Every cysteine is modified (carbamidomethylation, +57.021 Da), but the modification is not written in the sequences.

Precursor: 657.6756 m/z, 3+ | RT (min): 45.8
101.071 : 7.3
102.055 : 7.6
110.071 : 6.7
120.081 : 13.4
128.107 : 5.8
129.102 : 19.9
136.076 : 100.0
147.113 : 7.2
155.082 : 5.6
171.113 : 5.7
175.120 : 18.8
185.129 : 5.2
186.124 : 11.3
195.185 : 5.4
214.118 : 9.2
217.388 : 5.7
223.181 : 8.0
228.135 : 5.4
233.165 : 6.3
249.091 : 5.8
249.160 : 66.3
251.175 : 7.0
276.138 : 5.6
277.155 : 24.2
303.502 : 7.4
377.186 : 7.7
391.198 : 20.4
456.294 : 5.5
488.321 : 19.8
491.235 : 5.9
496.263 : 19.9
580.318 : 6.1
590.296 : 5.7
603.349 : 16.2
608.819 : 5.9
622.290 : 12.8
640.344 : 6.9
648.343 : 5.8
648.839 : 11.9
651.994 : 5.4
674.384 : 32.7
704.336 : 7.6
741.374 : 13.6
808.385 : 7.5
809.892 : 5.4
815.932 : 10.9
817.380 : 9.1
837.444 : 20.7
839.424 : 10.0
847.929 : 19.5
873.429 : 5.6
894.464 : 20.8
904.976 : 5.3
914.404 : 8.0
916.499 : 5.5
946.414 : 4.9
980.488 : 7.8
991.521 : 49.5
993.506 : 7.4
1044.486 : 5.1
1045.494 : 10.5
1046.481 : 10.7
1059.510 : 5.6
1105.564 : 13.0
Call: YLNVTM(+15.99)KNPGYADSLIR (confident, 99%)
Mods: oxidation on M6; Elemental formula: C87H139N23O27S; Explained intensity: 66%; Cleavages seen: 11 of 16; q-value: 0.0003; Source protein: Glycoside hydrolase family 9 protein (KB449_19600, A0ABT6TK39); Residues: 116-132; Order not fixed by the main ion series: Y1-L2, T5-K7, S14-I16
Fragment ions:
101.071 : 7.3 "unknown"
102.055 : 7.6 "unknown"
110.071 : 6.7 "unknown"
120.081 : 13.4 "unknown"
128.107 : 5.8 "unknown"
129.102 : 19.9 "unknown"
136.076 : 100.0 "Y immonium"
147.113 : 7.2 "unknown"
155.082 : 5.6 "internal-PG"
171.113 : 5.7 "unknown"
175.120 : 18.8 "y1"
185.129 : 5.2 "unknown"
186.124 : 11.3 "internal-NV-CO"
195.185 : 5.4 "unknown"
214.118 : 9.2 "internal-NV"
217.388 : 5.7 "unknown"
223.181 : 8.0 "unknown"
228.135 : 5.4 "internal-LN"
233.165 : 6.3 "unknown"
249.091 : 5.8 "internal-TM(+15.99)"
249.160 : 66.3 "a2"
251.175 : 7.0 "unknown"
276.138 : 5.6 "internal-M(+15.99)K"
277.155 : 24.2 "b2"
303.502 : 7.4 "unknown"
377.186 : 7.7 "internal-TM(+15.99)K"
391.198 : 20.4 "b3"
456.294 : 5.5 "unknown"
488.321 : 19.8 "y4"
491.235 : 5.9 "unknown"
496.263 : 19.9 "y9^2"
580.318 : 6.1 "unknown"
590.296 : 5.7 "unknown"
603.349 : 16.2 "y5"
608.819 : 5.9 "y11-NH3^2"
622.290 : 12.8 "unknown"
640.344 : 6.9 "unknown"
648.343 : 5.8 "unknown"
648.839 : 11.9 "unknown"
651.994 : 5.4 "precursor-NH3^3"
674.384 : 32.7 "y6"
704.336 : 7.6 "unknown"
741.374 : 13.6 "y13^2"
808.385 : 7.5 "unknown"
809.892 : 5.4 "unknown"
815.932 : 10.9 "y15-CH4SO^2"
817.380 : 9.1 "unknown"
837.444 : 20.7 "y7"
839.424 : 10.0 "y15-NH3^2"
847.929 : 19.5 "y15^2"
873.429 : 5.6 "unknown"
894.464 : 20.8 "y8"
904.976 : 5.3 "unknown"
914.404 : 8.0 "unknown"
916.499 : 5.5 "unknown"
946.414 : 4.9 "unknown"
980.488 : 7.8 "b8"
991.521 : 49.5 "y9"
993.506 : 7.4 "unknown"
1044.486 : 5.1 "unknown"
1045.494 : 10.5 "unknown"
1046.481 : 10.7 "unknown"
1059.510 : 5.6 "unknown"
1105.564 : 13.0 "y10"

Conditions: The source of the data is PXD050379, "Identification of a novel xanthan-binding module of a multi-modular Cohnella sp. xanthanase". This sample is of Cohnella sp. origin. Recorded for this sample: strain: 56 VKM B-36720; genome: JAZDQE000000000; material: culture supernatant (secretome); extract: in-gel tryptic digest. Proteolytic enzyme: trypsin. MS2 spectra: HCD, acquired on Q Exactive HF.